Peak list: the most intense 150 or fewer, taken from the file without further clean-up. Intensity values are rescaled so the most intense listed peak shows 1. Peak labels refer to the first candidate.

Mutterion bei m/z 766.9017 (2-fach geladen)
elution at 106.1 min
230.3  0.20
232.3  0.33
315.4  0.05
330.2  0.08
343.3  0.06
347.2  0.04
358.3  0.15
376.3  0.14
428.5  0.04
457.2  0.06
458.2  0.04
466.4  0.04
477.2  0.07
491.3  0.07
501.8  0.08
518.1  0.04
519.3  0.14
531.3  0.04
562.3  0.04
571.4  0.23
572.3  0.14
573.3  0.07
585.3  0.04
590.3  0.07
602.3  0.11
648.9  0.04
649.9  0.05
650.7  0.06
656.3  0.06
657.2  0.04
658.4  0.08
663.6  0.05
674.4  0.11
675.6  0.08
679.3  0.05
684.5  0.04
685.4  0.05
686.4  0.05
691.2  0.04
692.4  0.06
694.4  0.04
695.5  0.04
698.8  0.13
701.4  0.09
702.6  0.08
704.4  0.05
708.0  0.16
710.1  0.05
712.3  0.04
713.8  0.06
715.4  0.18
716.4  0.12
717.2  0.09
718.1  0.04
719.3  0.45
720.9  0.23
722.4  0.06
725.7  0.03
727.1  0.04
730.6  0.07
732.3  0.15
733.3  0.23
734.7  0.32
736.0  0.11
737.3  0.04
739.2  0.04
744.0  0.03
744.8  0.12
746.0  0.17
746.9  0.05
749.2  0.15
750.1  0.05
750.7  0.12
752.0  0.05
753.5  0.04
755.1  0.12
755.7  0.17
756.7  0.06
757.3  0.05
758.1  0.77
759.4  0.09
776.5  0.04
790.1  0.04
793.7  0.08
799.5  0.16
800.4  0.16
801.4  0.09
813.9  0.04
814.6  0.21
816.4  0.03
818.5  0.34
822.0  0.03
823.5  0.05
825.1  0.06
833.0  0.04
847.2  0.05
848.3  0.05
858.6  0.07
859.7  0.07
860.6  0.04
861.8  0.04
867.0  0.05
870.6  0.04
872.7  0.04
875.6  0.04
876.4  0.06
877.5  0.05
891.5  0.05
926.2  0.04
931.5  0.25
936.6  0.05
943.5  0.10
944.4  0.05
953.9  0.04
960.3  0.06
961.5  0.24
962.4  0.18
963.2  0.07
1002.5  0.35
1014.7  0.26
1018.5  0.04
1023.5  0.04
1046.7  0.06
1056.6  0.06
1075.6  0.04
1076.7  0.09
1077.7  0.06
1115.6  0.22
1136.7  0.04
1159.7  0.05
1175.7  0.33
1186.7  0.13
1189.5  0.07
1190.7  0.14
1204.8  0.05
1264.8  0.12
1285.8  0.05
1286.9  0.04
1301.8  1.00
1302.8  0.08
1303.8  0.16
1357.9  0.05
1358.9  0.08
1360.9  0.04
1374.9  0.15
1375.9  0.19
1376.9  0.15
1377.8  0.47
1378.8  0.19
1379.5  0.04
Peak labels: 1301.8 is b10, 758.1 is parent-18(2+), 719.3 is b4, 1002.5 is b7, 818.5 is b5, 232.3 is y2, 1014.7 is y10, 931.5 is b6, 1115.6 is b8, 814.6 is y8, 715.4 is y7, 800.4 is b5-18, 358.3 is y7(2+), 519.3 is b2, 1186.7 is b9, 602.3 is y6, 943.5 is y9, 701.4 is b4-18, 330.2 is y3-17, 1358.9 is b11, 1302.8 is b10 13C, 491.3 is a2, 590.3 is b3, 944.4 is y9 13C, 347.2 is y3, 531.3 is y5, 562.3 is a3
Sequences that fit: {"[TMT6plex]-Q[Deamidated]C[Carbamidomethyl]AEVLALADGR": "95%"}
Formula: C61[13C]4H110N17[15N]O22S | Error: +1.4 ppm | Share of listed intensity explained: 36% | Cleavages seen: 10 of 11 | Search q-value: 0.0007 | Protein: Formimidoyltransferase-cyclodeaminase (PAPYR_10839, A0ABQ8U6W1) | Organism: Paratrimastix pyriformis | Observed mass: 1531.789 Da

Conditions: Sample species: Paratrimastix pyriformis. Conditions of this sample: material: cells; tmt channels: differential centrifugation subcellular fractions (LOPIT). Digestion of the proteins employed trypsin. MS instrument: Orbitrap Fusion | fragmentation: CID. The fragment scans are low resolution (about ±0.5 m/z).